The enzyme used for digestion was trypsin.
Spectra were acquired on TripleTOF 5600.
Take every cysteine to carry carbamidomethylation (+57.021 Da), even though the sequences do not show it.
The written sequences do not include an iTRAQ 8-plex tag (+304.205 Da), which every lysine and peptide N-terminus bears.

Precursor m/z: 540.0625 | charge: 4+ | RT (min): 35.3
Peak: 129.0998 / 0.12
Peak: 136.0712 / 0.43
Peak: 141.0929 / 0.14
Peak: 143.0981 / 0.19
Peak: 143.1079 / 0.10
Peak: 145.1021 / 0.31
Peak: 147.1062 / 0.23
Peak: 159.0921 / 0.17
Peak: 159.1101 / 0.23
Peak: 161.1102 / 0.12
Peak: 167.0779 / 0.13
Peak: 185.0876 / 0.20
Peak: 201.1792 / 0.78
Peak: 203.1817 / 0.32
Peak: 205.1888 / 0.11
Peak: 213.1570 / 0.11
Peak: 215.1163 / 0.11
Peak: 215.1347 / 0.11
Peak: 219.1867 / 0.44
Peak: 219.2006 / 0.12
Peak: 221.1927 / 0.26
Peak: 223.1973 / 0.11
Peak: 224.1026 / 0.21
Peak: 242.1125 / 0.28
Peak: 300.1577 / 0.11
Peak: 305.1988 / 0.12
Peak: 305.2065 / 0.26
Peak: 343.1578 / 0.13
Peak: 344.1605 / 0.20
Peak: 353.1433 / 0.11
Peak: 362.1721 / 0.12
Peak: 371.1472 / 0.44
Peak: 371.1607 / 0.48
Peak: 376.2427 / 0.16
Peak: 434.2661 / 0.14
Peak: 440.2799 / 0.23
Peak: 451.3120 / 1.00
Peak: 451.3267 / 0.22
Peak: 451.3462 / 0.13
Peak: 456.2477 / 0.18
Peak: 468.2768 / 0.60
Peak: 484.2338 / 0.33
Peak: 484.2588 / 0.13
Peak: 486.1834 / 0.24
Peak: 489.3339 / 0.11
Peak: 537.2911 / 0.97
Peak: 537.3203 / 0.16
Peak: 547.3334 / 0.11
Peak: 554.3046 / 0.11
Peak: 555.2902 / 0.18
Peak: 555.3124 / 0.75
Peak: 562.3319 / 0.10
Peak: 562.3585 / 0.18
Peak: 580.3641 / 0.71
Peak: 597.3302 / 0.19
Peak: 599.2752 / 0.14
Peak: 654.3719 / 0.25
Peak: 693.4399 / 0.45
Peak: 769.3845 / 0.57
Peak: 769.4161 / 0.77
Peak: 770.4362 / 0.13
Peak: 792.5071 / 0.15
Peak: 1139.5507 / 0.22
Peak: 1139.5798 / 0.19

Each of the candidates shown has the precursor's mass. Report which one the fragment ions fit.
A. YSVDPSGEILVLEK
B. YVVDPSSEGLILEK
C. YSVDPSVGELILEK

YSVDPSGEILVLEK, option A. b and y ions with a match: 9 for A, 4 for B and 7 for C.

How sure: 99%
Fragment ions: 224.1026: int. PSG-H2O | 242.1125: int. PSG | 300.1577: int. GEI | 440.2799: a1 | 451.3120: y1 | 468.2768: b1 | 537.2911: b2-H2O | 555.3124: b2 | 562.3585: y2-H2O | 580.3641: y2 | 654.3719: b3 | 693.4399: y3 | 769.4161: b4 | 792.5071: y4 | 1139.5507: b8